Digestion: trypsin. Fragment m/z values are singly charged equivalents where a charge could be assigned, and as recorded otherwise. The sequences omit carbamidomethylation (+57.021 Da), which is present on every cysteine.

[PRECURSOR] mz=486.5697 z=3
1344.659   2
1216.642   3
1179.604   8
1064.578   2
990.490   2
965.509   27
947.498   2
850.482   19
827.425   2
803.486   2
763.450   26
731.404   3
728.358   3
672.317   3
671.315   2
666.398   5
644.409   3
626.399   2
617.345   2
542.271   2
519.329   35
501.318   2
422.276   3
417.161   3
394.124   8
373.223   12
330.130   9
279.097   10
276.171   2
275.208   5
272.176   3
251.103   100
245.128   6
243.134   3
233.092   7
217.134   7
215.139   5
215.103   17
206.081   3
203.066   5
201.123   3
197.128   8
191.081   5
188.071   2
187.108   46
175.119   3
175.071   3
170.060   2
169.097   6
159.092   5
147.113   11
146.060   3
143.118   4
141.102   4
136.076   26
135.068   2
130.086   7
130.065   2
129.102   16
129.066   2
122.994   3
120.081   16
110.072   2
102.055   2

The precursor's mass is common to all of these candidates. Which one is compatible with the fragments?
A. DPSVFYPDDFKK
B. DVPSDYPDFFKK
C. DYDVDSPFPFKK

C fits best.

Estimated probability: 99%
Marked peaks: 251.10 -> a2+ | 187.11 -> DV-CO internal | 519.33 -> y4+ | 965.51 -> y8+ | 136.08 -> immonium Y | 763.45 -> y6+ | 850.48 -> y7+ | 215.10 -> DV internal | 120.08 -> immonium F | 129.10 -> y1-H2O+ | 373.22 -> PFK internal | 147.11 -> y1+ | 279.10 -> b2+ | 330.13 -> DVD internal | 1179.60 -> y10+ | 394.12 -> b3+ | 130.09 -> y1-NH3+ | 217.13 -> PF-CO internal | 245.13 -> PF internal | 203.07 -> DS internal | 275.21 -> y2+ | 666.40 -> y5+ | 417.16 -> DVDS internal | 175.07 -> DS-CO internal | 422.28 -> y3+ | 1064.58 -> y9+ | 276.17 -> FK internal | 501.32 -> y4-H2O+ | 617.35 -> PFPFK internal | 947.50 -> y8-H2O+